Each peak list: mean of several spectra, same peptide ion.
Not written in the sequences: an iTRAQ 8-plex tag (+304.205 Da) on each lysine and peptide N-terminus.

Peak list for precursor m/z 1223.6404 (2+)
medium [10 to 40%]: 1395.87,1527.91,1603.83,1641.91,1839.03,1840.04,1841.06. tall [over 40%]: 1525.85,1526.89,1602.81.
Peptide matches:
1. GMDVVDMGNPLSVPVGGATLGR (0.60)
Matched peaks:
mz,ion
1525.85,y(16)
1839.03,y(19) +VVD
1602.81,b(13)-NH3
1526.89,y(16) 13C
1603.83,b(13)-NH3 13C
1840.04,y(19) 13C

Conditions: The biological material was derived from Arabidopsis thaliana. Fragmentation technique: CID. Fragments were measured at unit resolution, so match them within 0.5 m/z.